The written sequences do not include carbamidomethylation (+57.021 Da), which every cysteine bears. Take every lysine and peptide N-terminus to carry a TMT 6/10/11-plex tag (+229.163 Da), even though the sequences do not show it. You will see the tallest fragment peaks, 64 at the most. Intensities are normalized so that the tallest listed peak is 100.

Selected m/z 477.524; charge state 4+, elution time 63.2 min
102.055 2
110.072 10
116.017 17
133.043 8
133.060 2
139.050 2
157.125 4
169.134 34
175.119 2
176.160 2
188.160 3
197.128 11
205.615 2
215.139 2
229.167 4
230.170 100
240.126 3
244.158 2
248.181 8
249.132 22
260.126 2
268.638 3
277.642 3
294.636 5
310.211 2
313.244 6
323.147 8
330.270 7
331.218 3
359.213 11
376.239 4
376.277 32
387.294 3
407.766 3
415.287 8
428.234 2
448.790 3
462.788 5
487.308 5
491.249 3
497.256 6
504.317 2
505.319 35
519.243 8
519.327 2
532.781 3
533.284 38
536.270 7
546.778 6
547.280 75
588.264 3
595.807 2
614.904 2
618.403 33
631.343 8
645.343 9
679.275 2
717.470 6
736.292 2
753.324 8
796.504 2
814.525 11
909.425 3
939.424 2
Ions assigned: {"y1 +K": 376.277, "y2 +E": 505.319, "y3 +L": 618.403, "y4 +V": 717.470, "y5 +P": 814.525, "y5 2+": 407.766, "y7 2+ +GK": 614.904, "b1 +E": 359.213, "b2 +C": 519.243, "b3 +C": 679.275, "b4 +G": 736.292, "b5 2+ +K": 547.280, "b6 2+ +P": 595.807, "b7 2+ +V": 645.343, "y2-H2O": 487.308, "y2-H2O 2+": 244.158, "a1": 331.218, "a2": 491.249, "internal PVL": 310.211, "imm(E)": 102.055, "imm(C(cam))": 133.043, "intact tag": 230.170}
Candidates, best first:
* ECCGKPVLEK, probability 99%
Bonds covered: 9 of 9 | Source protein: Albumin (ALB, P49064) | Location: 301-310 | Residues the ladder does not order: none

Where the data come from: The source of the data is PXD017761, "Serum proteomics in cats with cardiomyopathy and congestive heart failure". The sample is from Felis catus. The study looks for serum protein biomarkers of feline primary cardiomyopathy with congestive heart failure. Serum from cats with cardiomyopathy and congestive heart failure, cats with asymptomatic cardiomyopathy and healthy cats was compared by TMT-based quantitative proteomics. Each run is a TMT sixplex pool of five samples plus a pooled internal standard. Serum proteins reduced (DTT), alkylated (IAA), acetone-precipitated, trypsin-digested, TMT sixplex labelled with pooled internal standard (126); nanoLC C18 120 min gradient on Q Exactive Plus, positive DDA Top8, HCD. The sample: material: serum. The digestion used trypsin.